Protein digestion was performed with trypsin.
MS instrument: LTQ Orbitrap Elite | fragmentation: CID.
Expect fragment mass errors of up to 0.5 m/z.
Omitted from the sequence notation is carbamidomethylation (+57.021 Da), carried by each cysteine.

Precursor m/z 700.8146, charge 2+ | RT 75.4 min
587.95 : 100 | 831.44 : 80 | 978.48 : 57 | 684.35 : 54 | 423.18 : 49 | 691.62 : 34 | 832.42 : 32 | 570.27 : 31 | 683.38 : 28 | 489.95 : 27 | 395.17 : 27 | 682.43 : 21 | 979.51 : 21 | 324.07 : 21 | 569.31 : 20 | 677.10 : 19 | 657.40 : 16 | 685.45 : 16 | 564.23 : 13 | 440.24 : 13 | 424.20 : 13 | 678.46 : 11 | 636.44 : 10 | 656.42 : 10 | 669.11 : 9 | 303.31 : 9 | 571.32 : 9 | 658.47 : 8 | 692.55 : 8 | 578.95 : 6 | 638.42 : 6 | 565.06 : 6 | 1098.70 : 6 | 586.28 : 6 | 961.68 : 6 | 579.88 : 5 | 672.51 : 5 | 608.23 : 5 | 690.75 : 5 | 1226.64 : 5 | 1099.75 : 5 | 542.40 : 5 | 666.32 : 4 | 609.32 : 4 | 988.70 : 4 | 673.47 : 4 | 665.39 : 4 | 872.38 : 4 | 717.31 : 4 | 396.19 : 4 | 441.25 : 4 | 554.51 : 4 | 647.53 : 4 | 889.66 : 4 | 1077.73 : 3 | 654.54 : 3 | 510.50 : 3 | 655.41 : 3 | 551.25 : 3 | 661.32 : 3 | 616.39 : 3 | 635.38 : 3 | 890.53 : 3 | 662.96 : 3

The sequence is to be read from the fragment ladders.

Taking the precursor at m/z 700.8146 with its charge of 2+, we get a neutral mass of 1399.615 Da.

y series from the C-terminal end, starting value H2O + H+ (19.018):
y2 303.31: +284.29 = a gap that fits F + H, or H + M(+15.99), or K/Q + R (order open)
y3 440.24: +136.93 = H
y4 569.31: +129.07 = E
y5 684.35: +115.04 = D
y6 831.44: +147.09 = F
y7 978.48: +147.04 = F
Beyond the last y ion, up to the whole peptide (MH+): 422.14 = a stretch of undetermined residues

The b-ion series, read from the N-terminus, with a start of 1.007 (one proton):
b(n) 324.07: +323.06 = a gap that fits C(+57.02) + Y, or H + W (order open)
b(n) 423.18: +99.11 = V
b(n) 570.27: +147.09 = F
b(n) 717.31: +147.04 = F
b(n) 1226.64: +509.33 = a stretch of undetermined residues
Whole peptide (MH+, less water) minus the last b ion: 155.97 = R

The complement of y 303.31 lies 128.32 from b 1226.64: K/Q

These singly charged ions give only part of the sequence: [323.06]VFFDEH(K/Q)R.

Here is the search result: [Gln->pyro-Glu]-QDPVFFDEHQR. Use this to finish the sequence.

[Gln->pyro-Glu]-QDP weighs 323.112, for the gap of 323.06.
Whole peptide: calculated 1399.616 Da, measured 1399.615.

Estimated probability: 99%
Annotated peaks: 303.31 y2 +QR | 440.24 y3 +H | 569.31 y4 +E | 684.35 y5 +D | 831.44 y6 +F | 978.48 y7 +F | 489.95 y7++ | 587.95 y9++ +PV | 324.07 b3 +[Gln->pyro-Glu]-QDP | 423.18 b4 +V | 570.27 b5 +F | 717.31 b6 +F | 1226.64 b10 | 551.25 y4-H2O | 666.32 y5-H2O | 636.44 y10-H2O++ | 395.17 a4 | 691.62 prec-H2O++ | 424.20 b4 M+1 | 441.25 y3 M+1 | 571.32 b5 M+1 | 685.45 y5 M+1 | 979.51 y7 M+1